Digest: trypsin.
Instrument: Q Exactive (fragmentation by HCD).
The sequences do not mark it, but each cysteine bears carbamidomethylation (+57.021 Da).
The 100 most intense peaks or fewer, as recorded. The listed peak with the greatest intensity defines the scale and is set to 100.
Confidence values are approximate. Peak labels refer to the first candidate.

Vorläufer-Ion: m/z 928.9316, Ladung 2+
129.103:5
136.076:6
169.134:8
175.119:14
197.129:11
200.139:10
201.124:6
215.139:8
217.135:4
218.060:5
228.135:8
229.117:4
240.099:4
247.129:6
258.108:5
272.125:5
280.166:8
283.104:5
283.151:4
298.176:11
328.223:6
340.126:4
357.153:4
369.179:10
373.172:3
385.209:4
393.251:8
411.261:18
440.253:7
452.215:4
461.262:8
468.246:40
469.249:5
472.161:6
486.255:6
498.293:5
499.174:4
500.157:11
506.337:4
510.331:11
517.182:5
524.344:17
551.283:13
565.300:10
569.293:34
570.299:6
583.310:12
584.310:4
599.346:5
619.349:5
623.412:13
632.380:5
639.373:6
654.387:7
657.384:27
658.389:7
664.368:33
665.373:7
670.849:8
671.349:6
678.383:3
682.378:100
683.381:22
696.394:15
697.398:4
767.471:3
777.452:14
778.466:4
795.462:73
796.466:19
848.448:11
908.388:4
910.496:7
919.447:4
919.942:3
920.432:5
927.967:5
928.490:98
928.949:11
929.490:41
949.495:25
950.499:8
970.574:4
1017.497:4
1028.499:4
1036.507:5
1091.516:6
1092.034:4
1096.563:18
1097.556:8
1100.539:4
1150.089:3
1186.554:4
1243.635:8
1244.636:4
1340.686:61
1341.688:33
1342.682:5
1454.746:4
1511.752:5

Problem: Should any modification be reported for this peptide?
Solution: No, there is none to report.

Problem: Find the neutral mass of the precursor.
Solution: Neutral mass: 1855.849 Da; formula: (m/z − 1.00728) × 2.

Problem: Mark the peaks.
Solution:
175.12  y1
632.38  y6
848.45  y8
949.50  y9
1096.56  y10
1243.64  y11
1340.69  y12
670.85  y12^2+
1454.75  y13
1511.75  y14
517.18  b6
499.17  b6-18
500.16  b6-17
920.43  prec-17^2+
671.35  y12^2+ isotope
950.50  y9 isotope
1244.64  y11 isotope
1341.69  y12 isotope
1342.68  y12 2nd isotope

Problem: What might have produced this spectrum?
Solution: GAGCGNPFFTTDTTAALR
Estimated confidence: high

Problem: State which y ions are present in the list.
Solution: y1, y6, y8, y9, y10, y11, y12, y13 and y14.

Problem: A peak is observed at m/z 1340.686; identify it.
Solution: That peak, m/z 1340.686, is y12: the last 12 residues (PFFTTDTTAALR), charge 1+.